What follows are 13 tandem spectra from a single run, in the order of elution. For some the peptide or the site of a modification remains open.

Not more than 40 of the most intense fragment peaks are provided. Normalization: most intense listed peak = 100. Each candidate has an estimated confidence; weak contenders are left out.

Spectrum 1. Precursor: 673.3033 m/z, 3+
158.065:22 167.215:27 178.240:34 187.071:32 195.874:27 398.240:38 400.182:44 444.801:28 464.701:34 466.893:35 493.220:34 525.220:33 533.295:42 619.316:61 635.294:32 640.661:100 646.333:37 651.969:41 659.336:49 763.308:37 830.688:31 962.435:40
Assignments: 398.24 [y4], 659.34 [y7], 962.44 [y10], 400.18 [b7++], 464.70 [b8++], 493.22 [b9++], 533.30 [b5-H3PO4]
Candidate: VRAHS(ph)PAEGASSESSSPGPK
Probability correct: 90%
Calculated mass: 2016.8902 Da; Cleavages seen: 6 of 19

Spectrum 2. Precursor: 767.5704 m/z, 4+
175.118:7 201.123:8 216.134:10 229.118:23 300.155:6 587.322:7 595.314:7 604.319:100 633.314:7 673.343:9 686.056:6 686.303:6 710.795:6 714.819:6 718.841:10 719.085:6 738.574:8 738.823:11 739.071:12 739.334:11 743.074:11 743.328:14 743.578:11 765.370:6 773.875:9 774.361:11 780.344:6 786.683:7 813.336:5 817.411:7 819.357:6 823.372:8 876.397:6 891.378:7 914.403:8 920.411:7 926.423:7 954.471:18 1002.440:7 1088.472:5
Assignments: 175.12 [y1], 587.32 [y6], 817.41 [y8], 954.47 [y9], 604.32 [y11++], 229.12 [b2], 300.16 [b3], 1002.44 [b9], 595.31 [y11-H2O++], 201.12 [a2], 743.07 [precursor-H3PO4++++], 216.13 [SK internal], 743.33 [precursor-H3PO4++++ 13C], 743.58 [precursor-H3PO4++++ 13C2]
Candidate: IDASKNEEDEGHS(ph)NSS(ph)PRHTEAAAAQR
Probability correct: 55%
Other candidates: IDASKNEEDEGHSNS(ph)S(ph)PRHTEAAAAQR - 25%; IDAS(ph)KNEEDEGHSNSS(ph)PRHTEAAAAQR - 5%

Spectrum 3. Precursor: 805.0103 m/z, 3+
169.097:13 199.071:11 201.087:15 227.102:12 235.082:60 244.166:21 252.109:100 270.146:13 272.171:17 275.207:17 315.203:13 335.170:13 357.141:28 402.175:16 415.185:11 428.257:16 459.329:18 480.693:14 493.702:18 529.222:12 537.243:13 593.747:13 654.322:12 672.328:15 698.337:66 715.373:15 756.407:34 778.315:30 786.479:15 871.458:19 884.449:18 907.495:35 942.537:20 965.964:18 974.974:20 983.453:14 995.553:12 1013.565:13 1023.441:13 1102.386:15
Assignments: 275.21 [y2], 459.33 [y4], 786.48 [y9], 252.11 [b2], 1102.39 [b10], 428.26 [y10-H3PO4++], 942.54 [y11-H3PO4], 1013.57 [y12-H3PO4], 235.08 [b2-NH3], 778.32 [b8-H3PO4], 357.14 [PGSD internal]
Candidate: NHPGSDTS(ph)PEAEASS(ph)GGGGVALKK
Probability correct: 55%
Other candidates: NHPGS(ph)DTSPEAEASS(ph)GGGGVALKK - 15%; NHPGSDTS(ph)PEAEAS(ph)SGGGGVALKK - 10%; NHPGSDT(ph)SPEAEASS(ph)GGGGVALKK - 5%

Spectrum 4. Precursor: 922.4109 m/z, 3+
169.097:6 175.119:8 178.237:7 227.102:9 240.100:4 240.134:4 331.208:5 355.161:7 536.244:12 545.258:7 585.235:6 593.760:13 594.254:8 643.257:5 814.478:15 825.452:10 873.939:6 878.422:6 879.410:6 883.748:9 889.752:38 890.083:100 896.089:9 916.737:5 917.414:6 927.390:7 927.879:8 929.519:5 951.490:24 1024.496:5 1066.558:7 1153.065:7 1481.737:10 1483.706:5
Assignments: 175.12 [y1], 331.21 [y3], 814.48 [y7], 929.52 [y8], 1066.56 [y9], 1481.74 [y14], 585.24 [b10++], 536.24 [b10-H3PO4++], 593.76 [b11-H3PO4++], 927.39 [b18-H3PO4++], 889.75 [precursor-H3PO4+++], 916.74 [precursor-NH3+++], 890.08 [precursor-H3PO4+++ 13C]
Candidate: RTGESARS(ph)EDDAASGEHDIQIEGVR
Probability correct: 35%
Other candidates: RTGES(ph)ARSEDDAASGEHDIQIEGVR - 35%; RT(ph)GESARSEDDAASGEHDIQIEGVR - 20%

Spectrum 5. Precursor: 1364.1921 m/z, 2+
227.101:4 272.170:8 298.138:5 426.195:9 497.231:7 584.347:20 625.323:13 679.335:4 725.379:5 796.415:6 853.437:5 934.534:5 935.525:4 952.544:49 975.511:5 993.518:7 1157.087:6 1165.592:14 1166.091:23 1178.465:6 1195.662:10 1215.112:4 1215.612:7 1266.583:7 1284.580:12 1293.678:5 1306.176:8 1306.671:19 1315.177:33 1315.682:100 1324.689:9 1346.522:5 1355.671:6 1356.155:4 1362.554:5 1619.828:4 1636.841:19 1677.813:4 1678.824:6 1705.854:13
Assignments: 272.17 [y2], 584.35 [y5], 952.54 [y9], 1195.66 [y11], 1636.84 [y16], 1166.09 [y22++], 725.38 [b7], 796.42 [b8], 934.53 [y9-H2O], 935.53 [y9-NH3], 1293.68 [y12-NH3], 1619.83 [y16-NH3], 1705.85 [y17-H3PO4], 853.44 [y17-H3PO4++], 1157.09 [y22-H2O++], 1165.59 [y23-H3PO4++], 1215.11 [y24-H3PO4++], 993.52 [b10-H3PO4], 1677.81 [b17-H3PO4], 1315.18 [precursor-H3PO4++], 1355.67 [precursor-NH3++], 227.10 [PE internal], 298.14 [PEA internal], 426.20 [PEAQ internal], 497.23 [PEAQA internal], 625.32 [PEAQAK internal], 1215.61 [y24-H3PO4++ 13C], 1315.68 [precursor-H3PO4++ 13C], 1678.82 [b17-H3PO4 13C]
Candidate: VTVPEAQAKS(ph)PTAGDKDGPTLPSKPR
Probability correct: 90%
Calculated mass: 2726.3640 Da; Cleavages seen: 8 of 25

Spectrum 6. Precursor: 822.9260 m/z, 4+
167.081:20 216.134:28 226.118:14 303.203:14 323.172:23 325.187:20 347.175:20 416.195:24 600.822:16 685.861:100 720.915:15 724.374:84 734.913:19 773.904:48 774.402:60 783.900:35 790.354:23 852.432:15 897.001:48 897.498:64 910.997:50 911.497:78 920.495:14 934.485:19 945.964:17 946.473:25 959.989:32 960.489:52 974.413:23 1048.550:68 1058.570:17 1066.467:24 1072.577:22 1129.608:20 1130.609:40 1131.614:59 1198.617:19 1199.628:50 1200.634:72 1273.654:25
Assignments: 724.37 [y8], 852.43 [y9], 1048.55 [y11], 1273.65 [y13], 685.86 [y14++], 911.50 [y19++], 783.90 [b15++], 959.99 [b19++], 934.49 [y10-NH3], 734.91 [b15-H3PO4++], 911.00 [b19-H3PO4++], 323.17 [PPQ internal], 325.19 [QPV internal], 960.49 [b19++ 13C]
Candidate: RANS(ph)VQAARPAPAPVPSPAPPQPVQPGPPGGSR
Probability correct: 60%

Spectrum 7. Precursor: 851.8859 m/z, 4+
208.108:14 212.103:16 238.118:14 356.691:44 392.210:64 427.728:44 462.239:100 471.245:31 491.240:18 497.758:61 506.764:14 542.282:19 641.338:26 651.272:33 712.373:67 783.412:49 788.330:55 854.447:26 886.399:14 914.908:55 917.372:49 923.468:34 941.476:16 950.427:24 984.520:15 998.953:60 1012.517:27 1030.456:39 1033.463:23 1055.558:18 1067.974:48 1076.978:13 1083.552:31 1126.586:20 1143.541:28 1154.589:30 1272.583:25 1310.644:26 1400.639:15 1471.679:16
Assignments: 491.24 [y4], 651.27 [y5], 788.33 [y6], 917.37 [y7], 1030.46 [y8], 1143.54 [y9], 1272.58 [y10], 1400.64 [y11], 1471.68 [y12], 886.40 [y16++], 914.91 [y17++], 950.43 [y18++], 998.95 [y19++], 641.34 [b7], 712.37 [b8], 356.69 [b8++], 783.41 [b9], 392.21 [b9++], 854.45 [b10], 427.73 [b10++], 941.48 [b11], 471.25 [b11++], 1012.52 [b12], 506.76 [b12++], 1083.55 [b13], 542.28 [b13++], 1154.59 [b14], 1033.46 [y20-H3PO4++], 1076.98 [y21-H3PO4++], 923.47 [b11-H2O], 462.24 [b11-H2O++], 497.76 [b12-H2O++], 1310.64 [b16-H3PO4], 984.52 [a12], 1055.56 [a13]
Candidate: RPAASSAAAASAAASS(ph)PAGGGGEAQELLEHC(cam)GVC(cam)R
Probability correct: 95%
Calculated mass: 3403.5035 Da; Cleavages seen: 21 of 34

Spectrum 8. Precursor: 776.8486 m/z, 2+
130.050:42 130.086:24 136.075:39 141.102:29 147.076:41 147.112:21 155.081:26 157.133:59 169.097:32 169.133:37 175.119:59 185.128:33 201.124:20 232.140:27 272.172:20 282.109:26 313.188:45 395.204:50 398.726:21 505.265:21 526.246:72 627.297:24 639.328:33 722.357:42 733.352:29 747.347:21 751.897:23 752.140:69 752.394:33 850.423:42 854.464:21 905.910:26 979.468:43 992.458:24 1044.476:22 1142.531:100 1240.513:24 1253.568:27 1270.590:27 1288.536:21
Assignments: 175.12 [y1], 232.14 [y2], 395.20 [y3], 526.25 [y4], 639.33 [y5], 1240.51 [y9], 185.13 [b2], 313.19 [b3], 733.35 [b6], 722.36 [y6-H3PO4], 850.42 [y7-H3PO4], 979.47 [y8-H3PO4], 1142.53 [y9-H3PO4], 1270.59 [y10-H3PO4], 157.13 [a2], 136.08 [immonium Y]
Candidate: ALQYEQT(ph)LMYGR
Probability correct: 99%
Calculated mass: 1551.6793 Da; Cleavages seen: 8 of 11

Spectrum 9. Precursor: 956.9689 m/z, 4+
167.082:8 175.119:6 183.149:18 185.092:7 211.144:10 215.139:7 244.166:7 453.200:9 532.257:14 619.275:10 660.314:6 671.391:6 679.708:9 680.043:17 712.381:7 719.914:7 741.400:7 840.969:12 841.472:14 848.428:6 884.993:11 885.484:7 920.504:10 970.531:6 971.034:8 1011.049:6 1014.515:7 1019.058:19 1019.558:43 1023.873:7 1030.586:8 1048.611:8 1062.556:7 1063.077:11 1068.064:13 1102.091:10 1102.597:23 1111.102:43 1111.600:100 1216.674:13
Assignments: 175.12 [y1], 840.97 [y16++], 970.53 [y19++], 1019.06 [y20++], 679.71 [y20+++], 1111.10 [y22++], 1030.59 [y10-NH3], 1102.09 [y22-H2O++], 1102.60 [y22-NH3++], 660.31 [b6-H3PO4], 453.20 [PPEE internal], 680.04 [y20+++ 13C], 841.47 [y16++ 13C], 971.03 [y19++ 13C], 1019.56 [y20++ 13C], 1111.60 [y22++ 13C]
Candidate: IAKT(ph)PS(ph)PPEEPSPLPSPTASPNHTLAPASPAPVRPR
Probability correct: 35%
Other candidates: IAKT(ph)PSPPEEPS(ph)PLPSPTASPNHTLAPASPAPVRPR - 15%; IAKTPS(ph)PPEEPS(ph)PLPSPTASPNHTLAPASPAPVRPR - 10%

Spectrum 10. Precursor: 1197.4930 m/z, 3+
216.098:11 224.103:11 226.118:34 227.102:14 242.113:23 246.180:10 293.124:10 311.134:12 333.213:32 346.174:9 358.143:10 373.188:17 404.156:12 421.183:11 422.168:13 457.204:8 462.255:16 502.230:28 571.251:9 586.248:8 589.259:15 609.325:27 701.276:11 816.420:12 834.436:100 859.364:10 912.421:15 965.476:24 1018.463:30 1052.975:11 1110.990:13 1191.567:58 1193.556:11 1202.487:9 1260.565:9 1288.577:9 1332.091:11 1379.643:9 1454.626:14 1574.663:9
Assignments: 246.18 [y2], 333.21 [y3], 462.26 [y4], 609.33 [y5], 834.44 [y7], 965.48 [y8], 1191.57 [y10], 1379.64 [y12], 912.42 [y16++], 1018.46 [y18++], 242.11 [b3], 457.20 [b5], 586.25 [b6], 701.28 [b7], 816.42 [y7-H2O], 1052.98 [y19-H3PO4++], 1288.58 [y24-H3PO4++], 1332.09 [y25-H3PO4++], 224.10 [b3-H2O], 311.13 [b4-H2O], 216.10 [SQ internal], 226.12 [PQ internal], 227.10 [PE internal], 358.14 [PEM internal], 373.19 [PQF internal], 502.23 [PQFE internal], 589.26 [PQFES internal]
Candidate: GPSSQEDESGGLEDS(ph)PDRGAC(cam)STPEMPQFESVK
Probability correct: 98%
Calculated mass: 3589.4498 Da; Cleavages seen: 14 of 32

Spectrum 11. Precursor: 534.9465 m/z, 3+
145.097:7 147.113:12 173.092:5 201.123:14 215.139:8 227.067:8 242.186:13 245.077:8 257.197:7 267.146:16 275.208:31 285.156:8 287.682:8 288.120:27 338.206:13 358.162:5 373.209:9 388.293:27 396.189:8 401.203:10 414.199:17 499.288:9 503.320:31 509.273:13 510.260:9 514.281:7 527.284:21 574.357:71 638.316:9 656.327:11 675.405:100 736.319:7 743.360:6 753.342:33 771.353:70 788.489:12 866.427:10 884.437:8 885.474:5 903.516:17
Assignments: 147.11 [y1], 275.21 [y2], 388.29 [y3], 503.32 [y4], 574.36 [y5], 287.68 [y5++], 257.20 [y2-H2O], 215.14 [a2]
Candidate: LEMIAMENPADLKK
Probability correct: 90%
Calculated mass: 1601.8157 Da; Cleavages seen: 5 of 13

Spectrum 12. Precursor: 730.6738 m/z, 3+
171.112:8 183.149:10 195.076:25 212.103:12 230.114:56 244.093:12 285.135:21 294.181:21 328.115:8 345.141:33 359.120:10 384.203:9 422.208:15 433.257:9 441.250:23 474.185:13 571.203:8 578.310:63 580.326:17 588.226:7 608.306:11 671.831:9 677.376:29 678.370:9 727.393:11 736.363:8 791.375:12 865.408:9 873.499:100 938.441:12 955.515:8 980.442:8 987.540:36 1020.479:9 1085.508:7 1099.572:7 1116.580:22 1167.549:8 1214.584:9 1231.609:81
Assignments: 422.21 [y3], 608.31 [y5], 736.36 [y6], 865.41 [y7], 980.44 [y8], 294.18 [b3-H2O], 183.15 [a2]
Candidate: LPTAVSLYS(ph)PTDEQSVM(ox)QK
Probability correct: 55%
Other candidates: LPTAVSLY(ph)SPTDEQSVM(ox)QK - 15%; LPTAVS(ph)LYSPTDEQSVM(ox)QK - 10%

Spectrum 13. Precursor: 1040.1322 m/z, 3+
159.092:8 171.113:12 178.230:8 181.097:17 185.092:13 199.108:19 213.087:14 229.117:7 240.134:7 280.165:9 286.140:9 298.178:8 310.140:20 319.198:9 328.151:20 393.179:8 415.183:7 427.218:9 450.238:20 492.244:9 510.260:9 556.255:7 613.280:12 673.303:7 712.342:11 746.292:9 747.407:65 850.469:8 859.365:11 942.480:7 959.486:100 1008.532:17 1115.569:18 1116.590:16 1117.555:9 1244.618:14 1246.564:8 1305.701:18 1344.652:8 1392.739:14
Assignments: 319.20 [y3], 450.24 [y4], 747.41 [y7], 959.49 [y9], 1115.57 [y11], 1244.62 [y12], 746.29 [b6-H3PO4], 859.37 [b7-H3PO4], 171.11 [PT-CO internal], 181.10 [PT-H2O internal], 185.09 [SP internal], 199.11 [PT internal], 213.09 [PD internal], 229.12 [ID internal], 280.17 [PTV-H2O internal], 286.14 [SPT internal], 298.18 [PTV internal], 310.14 [PDP internal], 328.15 [PTE internal], 415.18 [SPTE internal], 427.22 [PTEV internal], 613.28 [PTEVEG internal], 159.09 [immonium W]
Candidate: WNS(ph)NDFIDAFASPTEVEGVPDPTVMATK
Probability correct: 45%
Other candidates: WNSNDFIDAFAS(ph)PTEVEGVPDPTVMATK - 35%

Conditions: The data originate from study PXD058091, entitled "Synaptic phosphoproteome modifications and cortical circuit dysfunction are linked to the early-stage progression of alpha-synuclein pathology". The sample was taken from Mus musculus. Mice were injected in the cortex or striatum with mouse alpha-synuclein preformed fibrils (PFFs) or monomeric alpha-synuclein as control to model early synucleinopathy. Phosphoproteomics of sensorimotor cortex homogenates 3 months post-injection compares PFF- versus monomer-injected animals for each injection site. Enzymatic digestion was performed using trypsin. Tandem mass spectra were obtained on Orbitrap Fusion Lumos by means of HCD fragmentation.